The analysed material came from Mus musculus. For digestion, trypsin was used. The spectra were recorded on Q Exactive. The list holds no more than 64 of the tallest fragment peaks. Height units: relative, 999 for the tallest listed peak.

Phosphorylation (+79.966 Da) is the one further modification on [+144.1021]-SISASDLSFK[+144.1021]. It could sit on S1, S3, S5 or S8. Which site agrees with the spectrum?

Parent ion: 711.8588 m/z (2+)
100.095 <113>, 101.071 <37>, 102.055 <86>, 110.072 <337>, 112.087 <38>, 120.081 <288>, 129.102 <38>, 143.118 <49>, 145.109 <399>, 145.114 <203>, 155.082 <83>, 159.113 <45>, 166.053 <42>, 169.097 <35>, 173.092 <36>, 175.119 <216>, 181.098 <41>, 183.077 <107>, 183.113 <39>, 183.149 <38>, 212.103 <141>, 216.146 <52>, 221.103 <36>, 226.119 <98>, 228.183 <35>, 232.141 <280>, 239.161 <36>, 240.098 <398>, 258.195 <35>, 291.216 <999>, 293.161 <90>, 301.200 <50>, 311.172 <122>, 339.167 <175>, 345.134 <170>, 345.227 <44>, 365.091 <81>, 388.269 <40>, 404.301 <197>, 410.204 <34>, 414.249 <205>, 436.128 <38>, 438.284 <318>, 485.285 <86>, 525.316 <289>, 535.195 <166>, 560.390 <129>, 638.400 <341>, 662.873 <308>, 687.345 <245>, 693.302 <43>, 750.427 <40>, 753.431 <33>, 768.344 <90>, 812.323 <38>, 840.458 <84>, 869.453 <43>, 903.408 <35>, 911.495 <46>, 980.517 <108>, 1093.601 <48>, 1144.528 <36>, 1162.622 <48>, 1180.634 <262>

It sits on S3: [+144.1021]-SIS[+79.9663]ASDLSFK[+144.1021]. It is S3, and not S1, that fits b1 at 232.141 and b2 at 345.227. y6 at 840.458 and y7 at 911.495 can be matched with the modification on S3, but not with it on S5. Take y3 at 525.316, y4 at 638.400 and y6 at 840.458: this evidence fits S3 and not S8.

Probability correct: 99%
Matched peaks: 291.216: y1, 438.284: y2, 525.316: y3, 638.400: y4, 753.431: y5, 840.458: y6, 911.495: y7, 232.141: b1, 345.227: b2, 980.517: y8-H3PO4, 1093.601: y9-H3PO4, 414.249: b3-H3PO4, 485.285: b4-H3PO4, 687.345: b6-H3PO4, 662.873: prec-H3PO4²⁺, 120.081: imm(F), 145.109: tag ion